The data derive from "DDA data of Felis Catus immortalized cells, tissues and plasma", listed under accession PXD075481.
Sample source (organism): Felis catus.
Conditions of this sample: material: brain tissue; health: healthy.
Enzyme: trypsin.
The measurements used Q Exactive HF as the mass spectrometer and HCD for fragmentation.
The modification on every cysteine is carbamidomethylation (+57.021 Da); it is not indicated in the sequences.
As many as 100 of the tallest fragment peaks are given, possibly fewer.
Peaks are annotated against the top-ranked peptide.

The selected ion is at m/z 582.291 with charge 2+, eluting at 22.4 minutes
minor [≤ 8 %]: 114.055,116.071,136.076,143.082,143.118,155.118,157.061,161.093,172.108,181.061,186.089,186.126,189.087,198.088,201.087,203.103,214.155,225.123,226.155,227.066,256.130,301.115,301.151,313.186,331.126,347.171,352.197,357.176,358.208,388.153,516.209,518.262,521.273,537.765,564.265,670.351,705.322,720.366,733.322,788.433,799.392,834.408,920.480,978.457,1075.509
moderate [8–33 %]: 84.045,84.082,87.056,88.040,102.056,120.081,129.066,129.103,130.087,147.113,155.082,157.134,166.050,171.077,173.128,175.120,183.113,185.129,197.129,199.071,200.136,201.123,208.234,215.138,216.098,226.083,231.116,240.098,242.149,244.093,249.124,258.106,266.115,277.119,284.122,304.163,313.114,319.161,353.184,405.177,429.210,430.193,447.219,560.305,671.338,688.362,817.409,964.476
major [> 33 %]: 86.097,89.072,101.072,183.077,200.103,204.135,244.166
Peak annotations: y1 +K at 147.113; y2 +G at 204.135; y3 +D at 319.161; y4 +Q at 447.219; y5 +L at 560.305; y6 +Q at 688.362; y7 +E at 817.409; y8 +F at 964.476; b2 +AQ at 200.103; b3 +F at 347.171; y1-H2O at 129.103; y1-NH3 at 130.087; y3-H2O at 301.151; y4-H2O at 429.210; y4-NH3 at 430.193; y6-H2O at 670.351; y6-NH3 at 671.338; y7-H2O at 799.392; y9-NH3 at 1075.509; y9-H2O++ at 537.765; b2-NH3 at 183.077; a2 at 172.108; internal QL-CO at 214.155; internal QD-CO at 216.098; internal EQ-H2O at 240.098; internal QL at 242.149; internal QD at 244.093; internal FE-CO at 249.124; internal EQ at 258.106; internal FE at 277.119; internal QDG at 301.115; internal LQD at 357.176; internal QFE at 405.177; internal FEQL at 518.262; E-H2O immonium at 84.045; K-NH3 immonium at 84.082; L/I immonium at 86.097; D immonium at 88.040; Q immonium at 101.072; E immonium at 102.056; F immonium at 120.081
Peptide call: AQFEQLQDGK
Match probability: 99%
Next best: -
Molecular formula: C50H78N14O18
Theoretical neutral mass: 1162.5619 Da
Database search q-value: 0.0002
Organism: Felis catus
Observed mass: 1162.567 Da
Stretches of unproven order: A1-Q2